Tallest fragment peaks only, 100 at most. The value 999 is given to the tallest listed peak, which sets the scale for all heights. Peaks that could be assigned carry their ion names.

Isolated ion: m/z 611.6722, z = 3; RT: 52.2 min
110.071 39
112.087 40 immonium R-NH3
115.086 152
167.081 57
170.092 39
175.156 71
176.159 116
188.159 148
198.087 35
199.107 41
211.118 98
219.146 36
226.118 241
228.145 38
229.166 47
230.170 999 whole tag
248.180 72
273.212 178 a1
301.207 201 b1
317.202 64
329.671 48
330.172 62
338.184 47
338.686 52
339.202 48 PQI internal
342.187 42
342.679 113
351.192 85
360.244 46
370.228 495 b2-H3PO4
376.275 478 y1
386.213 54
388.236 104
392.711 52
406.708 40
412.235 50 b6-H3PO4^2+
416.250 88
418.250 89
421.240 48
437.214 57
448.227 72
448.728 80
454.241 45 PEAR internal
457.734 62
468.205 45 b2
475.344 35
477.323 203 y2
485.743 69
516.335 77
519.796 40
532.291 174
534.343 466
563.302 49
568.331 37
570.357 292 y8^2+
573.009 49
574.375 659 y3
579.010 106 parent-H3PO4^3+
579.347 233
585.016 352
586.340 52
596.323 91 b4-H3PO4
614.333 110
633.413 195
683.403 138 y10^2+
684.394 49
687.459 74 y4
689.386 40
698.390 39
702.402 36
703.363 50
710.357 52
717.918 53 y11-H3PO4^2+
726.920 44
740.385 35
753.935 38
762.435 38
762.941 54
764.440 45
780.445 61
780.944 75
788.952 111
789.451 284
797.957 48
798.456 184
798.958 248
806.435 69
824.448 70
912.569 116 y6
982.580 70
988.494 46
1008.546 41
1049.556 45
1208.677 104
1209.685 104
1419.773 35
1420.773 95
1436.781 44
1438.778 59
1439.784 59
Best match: [TMT6plex]-AS[Phospho]PEARPQIPTK[TMT6plex]
Estimated probability: 0.99
Chemical formula: C72[13C]8H136N19[15N]2O25P
Theoretical neutral mass: 1831.9963 Da
Mass error: -0.8 ppm
Backbone bonds with an ion: 8 of 11
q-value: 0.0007
Source protein: MICAL-like protein 1 (MICALL1, Q8N3F8)
Species: Homo sapiens
Residues whose order the peaks leave open: P3-E4, A5-R6, P7-Q8

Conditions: The sample was prepared from Homo sapiens. Digestion enzyme: trypsin. Instrument | Q Exactive.